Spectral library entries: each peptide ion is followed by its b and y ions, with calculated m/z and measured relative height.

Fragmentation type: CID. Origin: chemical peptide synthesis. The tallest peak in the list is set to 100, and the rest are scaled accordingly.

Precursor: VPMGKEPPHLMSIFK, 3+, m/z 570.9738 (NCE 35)
  197.1284 (18) = b2
  204.1363 (1) = y3++
  257.1463 (2) = b5++
  294.1812 (8) = y2
  313.1725 (7) = y5++
  328.1689 (8) = b3
  370.1940 (7) = b7++
  385.1904 (5) = b4
  407.2653 (8) = y3
  438.2440 (11) = y7++
  487.2498 (28) = b9++
  494.2973 (17) = y4
  513.2853 (12) = b5
  535.2968 (77) = y9++
  543.7919 (25) = b10++
  599.8181 (2) = y10++
  609.3121 (6) = b11++
  625.3378 (17) = y5
  642.3279 (19) = b6
  663.8655 (9) = y11++
  692.3763 (62) = y12++
  709.3702 (25) = b13++
  738.4219 (24) = y6
  739.3807 (10) = b7
  757.8965 (100) = y13++
  782.9044 (36) = b14++
  806.4229 (52) = y14++
  836.4335 (7) = b8
  875.4808 (5) = y7
  972.5335 (7) = y8
  973.4924 (4) = b9
  1069.5863 (14) = y9
  1198.6289 (1) = y10

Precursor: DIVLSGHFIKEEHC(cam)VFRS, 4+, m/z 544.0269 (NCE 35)
  205.1133 (1) = y3++
  229.1183 (100) = b2
  262.1510 (3) = y2
  269.1306 (2) = y6+++
  312.1448 (1) = y7+++
  328.1867 (56) = b3
  334.6629 (9) = y5++
  355.1590 (3) = y8+++
  397.8574 (4) = y9+++
  403.1923 (9) = y6++
  409.2194 (11) = y3
  435.2294 (4) = b8++
  435.5520 (4) = y10+++
  441.2708 (14) = b4
  456.9101 (3) = b12+++
  467.7136 (26) = y7++
  484.5749 (7) = y11+++
  491.7715 (32) = b9++
  502.5964 (26) = b13+++
  508.2878 (35) = y4
  528.3028 (19) = b5
  530.2612 (50) = y12+++
  532.2349 (30) = y8++
  555.8190 (3) = b10++
  555.9399 (6) = b14+++
  585.3243 (6) = b6
  588.9628 (2) = b15+++
  596.2824 (13) = y9++
  620.3402 (19) = b11++
  637.9856 (8) = b16+++
  652.8244 (22) = y10++
  668.3185 (14) = y5
  684.8615 (7) = b12++
  686.6912 (12) = y17+++
  690.0193 (32) = b17+++
  722.3832 (5) = b7
  726.3586 (18) = y11++
  753.3910 (19) = b13++
  794.8881 (3) = y12++
  805.3774 (2) = y6
  823.3988 (2) = y13++
  833.4063 (2) = b14++
  866.9149 (30) = y14++
  869.4516 (4) = b8
  882.9406 (2) = b15++
  923.4568 (2) = y15++
  934.4200 (1) = y7
  956.4747 (1) = b16++
  982.5356 (3) = b9
  1029.5331 (1) = y17++
  1034.5253 (1) = b17++
  1063.4625 (1) = y8
  1110.6306 (1) = b10
  1368.7158 (1) = b12

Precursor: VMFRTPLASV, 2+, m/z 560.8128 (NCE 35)
  205.1183 (28) = y2
  231.1162 (11) = b2
  276.1554 (6) = y3
  318.1703 (1) = b5++
  366.6967 (1) = b6++
  372.2242 (1) = y7++
  378.1846 (2) = b3
  389.2395 (1) = y4
  423.2387 (2) = b7++
  445.7584 (6) = y8++
  458.7573 (26) = b8++
  486.2922 (16) = y5
  502.2733 (100) = b9++
  511.2786 (55) = y9++
  534.2857 (9) = b4
  587.3399 (6) = y6
  635.3334 (15) = b5
  732.3862 (1) = b6
  743.4410 (6) = y7
  845.4702 (28) = b7
  890.5094 (41) = y8
  916.5073 (69) = b8
  1003.5394 (6) = b9
  1021.5499 (2) = y9

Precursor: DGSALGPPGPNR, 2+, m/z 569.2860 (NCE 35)
  173.0557 (1) = b2
  175.1190 (1) = y1
  260.0877 (2) = b3
  289.1619 (1) = y2
  319.1745 (2) = y6++
  331.1248 (8) = b4
  347.6852 (1) = y7++
  386.2146 (3) = y3
  404.2272 (1) = y8++
  439.7458 (4) = y9++
  443.2361 (3) = y4
  444.2089 (39) = b5
  483.2618 (23) = y10++
  501.2303 (35) = b6
  511.7725 (2) = y11++
  540.2889 (5) = y5
  598.2831 (2) = b7
  637.3416 (79) = y6
  694.3631 (100) = y7
  695.3359 (33) = b8
  752.3574 (2) = b9
  807.4471 (19) = y8
  849.4101 (1) = b10
  878.4843 (3) = y9
  963.4531 (3) = b11
  965.5163 (1) = y10

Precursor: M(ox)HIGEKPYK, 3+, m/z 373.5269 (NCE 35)
  143.0544 (3) = b2++
  147.1128 (15) = y1
  199.5965 (4) = b3++
  204.1181 (21) = y3++
  228.1072 (2) = b4++
  268.1656 (26) = y4++
  285.1016 (25) = b2
  310.1761 (11) = y2
  332.6869 (10) = y5++
  361.1976 (100) = y6++
  398.1856 (24) = b3
  405.2024 (14) = b7++
  407.2289 (98) = y3
  417.7396 (60) = y7++
  455.2071 (19) = b4
  486.2691 (72) = y8++
  486.7340 (72) = b8++
  535.3239 (13) = y4
  584.2497 (29) = b5
  664.3665 (1) = y5
  712.3447 (5) = b6
  721.3879 (6) = y6
  834.4720 (1) = y7

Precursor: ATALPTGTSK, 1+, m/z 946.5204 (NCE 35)
  335.1925 (2) = y3
  357.2133 (5) = b4
  392.2140 (6) = y4
  454.2660 (1) = b5
  493.2617 (3) = y5
  555.3137 (2) = b6
  590.3144 (100) = y6
  612.3351 (1) = b7
  703.3985 (14) = y7
  713.3828 (4) = b8
  774.4356 (14) = y8
  800.4149 (4) = b9
  875.4833 (1) = y9

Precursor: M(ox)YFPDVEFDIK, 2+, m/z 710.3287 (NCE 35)
  260.1969 (5) = y2
  311.1060 (25) = b2
  326.1711 (1) = y5++
  375.2238 (1) = y3
  458.1744 (48) = b3
  481.7451 (2) = y8++
  522.2922 (4) = y4
  555.2272 (4) = b4
  555.2793 (4) = y9++
  636.8110 (1) = y10++
  651.3348 (6) = y5
  670.2542 (3) = b5
  750.4033 (3) = y6
  769.3225 (3) = b6
  865.4302 (2) = y7
  898.3651 (2) = b7
  962.4829 (100) = y8
  1045.4336 (1) = b8
  1109.5514 (29) = y9
  1160.4604 (3) = b9
  1272.6146 (1) = y10
  1273.5446 (3) = b10

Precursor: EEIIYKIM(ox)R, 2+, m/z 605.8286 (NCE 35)
  175.1190 (2) = y1
  259.0925 (23) = b2
  282.1703 (1) = y4++
  322.1544 (7) = y2
  363.7020 (8) = y5++
  372.1765 (28) = b3
  420.2440 (10) = y6++
  435.2384 (31) = y3
  445.2551 (20) = b7++
  476.7860 (90) = y7++
  485.2606 (12) = b4
  518.7728 (5) = b8++
  541.3074 (30) = y8++
  563.3334 (63) = y4
  648.3239 (8) = b5
  726.3967 (100) = y5
  776.4189 (7) = b6
  839.4808 (48) = y6
  889.5029 (7) = b7
  952.5648 (10) = y7
  1036.5383 (4) = b8
  1081.6074 (2) = y8